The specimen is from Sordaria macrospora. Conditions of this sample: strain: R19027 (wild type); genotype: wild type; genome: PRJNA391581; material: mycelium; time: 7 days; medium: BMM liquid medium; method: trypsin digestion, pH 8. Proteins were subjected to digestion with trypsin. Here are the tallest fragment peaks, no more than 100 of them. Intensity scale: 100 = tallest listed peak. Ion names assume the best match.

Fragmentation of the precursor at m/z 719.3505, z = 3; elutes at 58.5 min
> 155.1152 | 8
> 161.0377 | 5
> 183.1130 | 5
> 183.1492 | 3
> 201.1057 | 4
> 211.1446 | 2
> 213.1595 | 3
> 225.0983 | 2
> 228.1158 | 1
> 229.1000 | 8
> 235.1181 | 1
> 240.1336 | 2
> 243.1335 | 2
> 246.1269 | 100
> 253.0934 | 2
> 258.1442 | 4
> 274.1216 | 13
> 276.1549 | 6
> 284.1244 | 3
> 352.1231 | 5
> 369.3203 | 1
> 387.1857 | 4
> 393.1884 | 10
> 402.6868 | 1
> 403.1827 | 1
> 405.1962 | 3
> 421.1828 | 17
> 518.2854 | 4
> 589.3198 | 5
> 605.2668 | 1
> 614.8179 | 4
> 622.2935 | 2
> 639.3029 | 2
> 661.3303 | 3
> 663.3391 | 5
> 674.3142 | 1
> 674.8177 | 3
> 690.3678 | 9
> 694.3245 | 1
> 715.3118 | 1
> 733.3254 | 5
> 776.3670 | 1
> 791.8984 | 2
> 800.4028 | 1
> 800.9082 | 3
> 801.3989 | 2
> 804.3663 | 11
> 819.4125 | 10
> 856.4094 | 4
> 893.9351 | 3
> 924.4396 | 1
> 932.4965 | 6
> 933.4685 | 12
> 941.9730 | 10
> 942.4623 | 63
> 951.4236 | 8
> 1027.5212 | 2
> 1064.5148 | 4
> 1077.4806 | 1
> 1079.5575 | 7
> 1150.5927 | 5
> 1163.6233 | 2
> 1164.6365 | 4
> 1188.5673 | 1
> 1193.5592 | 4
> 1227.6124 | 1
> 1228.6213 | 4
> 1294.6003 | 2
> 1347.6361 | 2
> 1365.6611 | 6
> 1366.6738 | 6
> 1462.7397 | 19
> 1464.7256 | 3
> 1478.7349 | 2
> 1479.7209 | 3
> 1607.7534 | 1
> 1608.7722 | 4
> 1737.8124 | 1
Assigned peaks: 183.1492 = int LP-CO | 211.1446 = int LP | 225.0983 = int DH-CO | 235.1181 = int HP | 243.1335 = int LE | 246.1269 = a2 | 253.0934 = int DH | 258.1442 = y2-H2O | 274.1216 = b2 | 276.1549 = y2 | 284.1244 = int PAD | 387.1857 = y3-H2O | 405.1962 = y3 | 421.1828 = int PADH | 518.2854 = y4 | 589.3198 = y5 | 605.2668 = int PADHPS | 690.3678 = y6 | 791.8984 = y14-NH3(2+) | 800.4028 = y14(2+) | 801.3989 = y7-H2O | 819.4125 = y7 | 932.4965 = y8 | 941.9730 = y17(2+) | 1077.4806 = b10 | 1079.5575 = y9 | 1150.5927 = y10 | 1462.7397 = y13
Possible peptides:
  C(cam)LPADHPSQAFLETALEEK - almost certain
Elemental formula: C94H146N24O32S
Theoretical neutral mass: 2155.0256 Da
Precursor mass error: +1.9 ppm
Intensity explained: 51%
Bond coverage: 12 of 18
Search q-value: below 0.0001
Protein match: Amidase domain-containing protein (SMACR_07005, A0A8S8ZT19)
Residues whose order the peaks leave open: C1-L2, P3-D5, P7-Q9, E18-K19